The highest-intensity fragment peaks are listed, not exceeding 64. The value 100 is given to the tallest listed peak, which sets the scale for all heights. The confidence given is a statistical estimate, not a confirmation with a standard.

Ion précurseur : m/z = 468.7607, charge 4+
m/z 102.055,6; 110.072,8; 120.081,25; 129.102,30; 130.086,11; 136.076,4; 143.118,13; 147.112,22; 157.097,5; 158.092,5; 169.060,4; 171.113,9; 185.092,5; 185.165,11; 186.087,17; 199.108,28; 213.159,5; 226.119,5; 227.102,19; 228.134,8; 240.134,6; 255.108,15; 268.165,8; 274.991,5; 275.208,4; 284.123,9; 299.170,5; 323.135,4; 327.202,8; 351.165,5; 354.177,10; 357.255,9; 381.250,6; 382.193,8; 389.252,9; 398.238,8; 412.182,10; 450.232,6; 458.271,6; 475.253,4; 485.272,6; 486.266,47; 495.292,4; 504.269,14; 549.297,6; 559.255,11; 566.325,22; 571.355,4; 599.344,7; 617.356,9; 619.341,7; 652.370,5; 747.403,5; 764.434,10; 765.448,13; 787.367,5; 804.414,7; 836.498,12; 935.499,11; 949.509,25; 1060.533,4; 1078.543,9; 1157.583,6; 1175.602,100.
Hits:
* VLNASVIPEGQFIDNKK (confidence 99%)
Precursor mass error: -0.8 ppm; Backbone bonds with an ion: 13 of 16; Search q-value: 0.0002; Order taken from the database: V1-L2, V6-I7, G10-Q11
Fragment assignments: 102.055 imm(E), 120.081 imm(F), 129.102 y1-18, 130.086 y1-17, 147.112 y1, 158.092 int. NA-28, 185.165 a2, 186.087 int. NA, 199.108 int. PE-28, 213.159 b2, 227.102 int. PE, 228.134 int. LN, 275.208 y2, 284.123 int. PEG, 299.170 int. LNA, 327.202 b3, 389.252 y3, 398.238 b4, 412.182 int. PEGQ, 475.253 y8^2+, 485.272 b5, 486.266 y4-18, 504.269 y4, 566.325 b6-18, 599.344 y5-18, 617.356 y5, 747.403 y6-17, 764.434 y6, 949.509 y8, 1060.533 y9-18, 1078.543 y9, 1157.583 y10-18, 1175.602 y10

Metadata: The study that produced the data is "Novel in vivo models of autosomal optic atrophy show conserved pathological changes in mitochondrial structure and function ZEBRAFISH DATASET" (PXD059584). organism=Danio rerio. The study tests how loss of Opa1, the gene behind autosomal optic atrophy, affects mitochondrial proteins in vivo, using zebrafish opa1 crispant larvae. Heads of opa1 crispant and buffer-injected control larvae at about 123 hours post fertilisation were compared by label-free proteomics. Sample conditions: material: larval heads. Digestion protease: trypsin. Source instrument: Q Exactive. Fragment peaks have been charge-reduced to 1+ wherever their charge could be determined.